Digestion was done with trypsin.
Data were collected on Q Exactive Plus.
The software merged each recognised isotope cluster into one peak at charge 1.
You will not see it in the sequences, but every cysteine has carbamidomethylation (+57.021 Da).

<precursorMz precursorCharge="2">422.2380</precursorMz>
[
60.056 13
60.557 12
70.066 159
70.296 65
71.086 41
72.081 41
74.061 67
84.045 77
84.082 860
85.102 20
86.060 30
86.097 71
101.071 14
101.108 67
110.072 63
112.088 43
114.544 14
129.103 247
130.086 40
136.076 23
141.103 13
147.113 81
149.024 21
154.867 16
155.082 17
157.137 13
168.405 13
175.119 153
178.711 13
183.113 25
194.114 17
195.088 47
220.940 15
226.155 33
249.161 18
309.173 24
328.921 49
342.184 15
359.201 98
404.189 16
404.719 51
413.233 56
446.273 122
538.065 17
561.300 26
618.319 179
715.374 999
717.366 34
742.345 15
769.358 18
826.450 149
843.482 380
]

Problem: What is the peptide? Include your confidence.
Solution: KPGDAVTR
Estimated confidence: high, 98%
Other candidates: n/a

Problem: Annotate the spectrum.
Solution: 70.07 (imm. P) | 72.08 (imm. V) | 74.06 (imm. T) | 84.08 (imm. K-NH3) | 101.11 (a1) | 112.09 (imm. R-NH3) | 175.12 (y1) | 226.16 (b2) | 413.23 (p-H2O++) | 446.27 (y4) | 561.30 (y5) | 618.32 (y6) | 715.37 (y7)

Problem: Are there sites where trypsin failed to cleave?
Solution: Missed sites: 0.

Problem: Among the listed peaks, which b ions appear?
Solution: b2.

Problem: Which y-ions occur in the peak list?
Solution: y1, y4, y5, y6 and y7.